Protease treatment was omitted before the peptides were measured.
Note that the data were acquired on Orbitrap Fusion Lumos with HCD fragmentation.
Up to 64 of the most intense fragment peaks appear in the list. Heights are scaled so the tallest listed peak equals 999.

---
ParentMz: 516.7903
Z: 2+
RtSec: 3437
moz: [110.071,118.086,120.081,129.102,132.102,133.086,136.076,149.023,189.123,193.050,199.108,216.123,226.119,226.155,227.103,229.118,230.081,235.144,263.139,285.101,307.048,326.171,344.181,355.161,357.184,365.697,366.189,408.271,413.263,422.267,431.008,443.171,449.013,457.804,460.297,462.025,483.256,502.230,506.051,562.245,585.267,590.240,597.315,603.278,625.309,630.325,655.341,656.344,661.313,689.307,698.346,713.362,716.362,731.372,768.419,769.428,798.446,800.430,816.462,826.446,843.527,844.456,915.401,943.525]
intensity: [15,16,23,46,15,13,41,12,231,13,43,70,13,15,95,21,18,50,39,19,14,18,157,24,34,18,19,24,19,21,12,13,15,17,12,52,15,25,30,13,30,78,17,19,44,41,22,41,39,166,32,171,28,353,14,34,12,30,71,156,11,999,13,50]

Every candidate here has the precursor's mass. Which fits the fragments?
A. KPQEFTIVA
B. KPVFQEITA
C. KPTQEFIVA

Answer: A
Counting the matched b and y ions gives 8 for A, 2 for B and 6 for C.

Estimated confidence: 99%
Peak identities: 189.123 y_2, 226.155 b_2, 483.256 b_4, 630.325 b_5, 731.372 b_6, 366.189 b_6²⁺, 844.456 b_7, 943.525 b_8, 713.362 b_6-H2O, 357.184 b_6-H2O²⁺, 826.446 b_7-H2O, 816.462 a_7, 226.119 int PQ, 355.161 int PQE, 502.230 int PQEF, 603.278 int PQEFT, 716.362 int PQEFTI, 120.081 F immonium